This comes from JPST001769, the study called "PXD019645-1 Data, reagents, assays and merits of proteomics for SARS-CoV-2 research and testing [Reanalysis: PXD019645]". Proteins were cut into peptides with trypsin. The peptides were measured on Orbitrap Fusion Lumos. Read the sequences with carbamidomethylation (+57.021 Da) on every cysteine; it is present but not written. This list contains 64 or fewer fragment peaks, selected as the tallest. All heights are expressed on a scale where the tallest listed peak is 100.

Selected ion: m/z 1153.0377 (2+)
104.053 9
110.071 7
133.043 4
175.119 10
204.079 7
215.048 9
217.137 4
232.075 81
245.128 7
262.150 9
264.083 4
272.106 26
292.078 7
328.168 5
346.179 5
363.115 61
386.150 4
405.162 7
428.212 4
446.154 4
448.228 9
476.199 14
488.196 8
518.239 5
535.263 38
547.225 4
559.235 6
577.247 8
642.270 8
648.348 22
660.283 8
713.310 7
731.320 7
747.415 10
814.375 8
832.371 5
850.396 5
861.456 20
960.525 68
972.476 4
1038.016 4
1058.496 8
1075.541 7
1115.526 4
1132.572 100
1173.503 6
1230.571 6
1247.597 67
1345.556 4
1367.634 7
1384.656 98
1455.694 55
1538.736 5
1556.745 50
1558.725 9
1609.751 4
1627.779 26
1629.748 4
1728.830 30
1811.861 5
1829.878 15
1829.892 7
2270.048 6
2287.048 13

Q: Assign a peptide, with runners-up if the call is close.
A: ACMLTTATAHDGDVNVISWSR
Reliability: 99%
Other contenders: none in contention

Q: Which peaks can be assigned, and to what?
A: 104.053 (Imm-M), 110.071 (Imm-H), 133.043 (Imm-C(cam)), 175.119 (y1), 204.079 (a2), 232.075 (b2), 245.128 (y2-NH3), 262.150 (y2), 264.083 (internal-CM-CO), 292.078 (internal-CM), 328.168 (internal-MLT-H2O), 346.179 (internal-MLT), 363.115 (b3), 405.162 (internal-CML), 428.212 (internal-DVNV), 448.228 (y3), 476.199 (b4), 518.239 (y4-NH3), 535.263 (y4), 559.235 (b5-H2O), 577.247 (b5), 648.348 (y5), 660.283 (b6-H2O), 731.320 (b7-H2O), 747.415 (y6), 832.371 (b8-H2O), 861.456 (y7), 960.525 (y8), 1075.541 (y9), 1132.572 (y10), 1173.503 (b11), 1230.571 (y11-NH3), 1247.597 (y11), 1345.556 (b13), 1367.634 (y12-NH3), 1384.656 (y12), 1455.694 (y13), 1538.736 (y14-H2O), 1556.745 (y14), 1627.779 (y15), 1728.830 (y16), 1811.861 (y17-H2O), 1829.878 (y17)

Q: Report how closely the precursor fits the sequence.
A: Error in ppm: -0.8 (calculated m/z 1153.0386).